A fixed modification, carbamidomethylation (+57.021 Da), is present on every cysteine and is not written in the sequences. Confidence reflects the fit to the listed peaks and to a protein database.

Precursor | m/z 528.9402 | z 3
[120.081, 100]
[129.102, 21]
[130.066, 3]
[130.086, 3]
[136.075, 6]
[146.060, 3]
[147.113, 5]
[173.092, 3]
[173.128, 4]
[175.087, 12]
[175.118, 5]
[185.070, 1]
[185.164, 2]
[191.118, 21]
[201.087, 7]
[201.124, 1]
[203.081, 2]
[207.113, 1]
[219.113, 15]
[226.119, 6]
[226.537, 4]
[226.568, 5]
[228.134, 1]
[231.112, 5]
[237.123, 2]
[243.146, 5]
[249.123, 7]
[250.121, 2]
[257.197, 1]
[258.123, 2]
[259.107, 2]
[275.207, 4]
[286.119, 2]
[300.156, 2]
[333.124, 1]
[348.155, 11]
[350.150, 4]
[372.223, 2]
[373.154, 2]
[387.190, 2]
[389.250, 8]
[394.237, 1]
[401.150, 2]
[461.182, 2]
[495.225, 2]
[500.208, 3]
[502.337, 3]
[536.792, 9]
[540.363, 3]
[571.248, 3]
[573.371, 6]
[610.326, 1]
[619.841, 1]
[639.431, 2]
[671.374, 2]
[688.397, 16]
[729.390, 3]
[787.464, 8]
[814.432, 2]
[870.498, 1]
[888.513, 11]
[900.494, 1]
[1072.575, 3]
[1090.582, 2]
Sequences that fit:
1. FAEFW(+15.99)TVDAINKK (confidence 90%)
Mods: oxidation on W5
Chemical formula: C75H109N17O21
Calculated monoisotopic mass: 1583.7984 Da
Precursor mass error: +0.2 ppm
Share of listed intensity explained: 75%
Source protein: ABC-type dipeptide transport system, periplasmic component (Ferpe_1837, H9UEE5)
Position in protein: 195-207
Taxon: Fervidobacterium pennivorans
Observed mass: 1583.799 Da
Peak labels:
imm(F)	120.08
y1-18	129.10
y1-17	130.09
y1	147.11
internal-AE-28	173.09
internal-TV-28	173.13
a2	191.12
internal-AE	201.09
internal-TV	201.12
b2	219.11
internal-IN	228.13
internal-NK	243.15
y2-18	257.20
y2	275.21
internal-DAI	300.16
b3	348.16
internal-FW(+15.99)	350.15
y3-17	372.22
internal-TVDA	387.19
y3	389.25
y7^2	394.24
b4	495.23
y4	502.34
y9-18^2	536.79
y5	573.37
y10-18^2	610.33
y6-17	671.37
y6	688.40
y7	787.46
y8-18	870.50
y8	888.51
y9-18	1072.58
y9	1090.58

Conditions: organism=Fervidobacterium pennivorans DSM 9078. Sample conditions: strain: DSM 9078; genome: CP003260. The protease used was trypsin. Mass spectrometer: Orbitrap Exploris 480.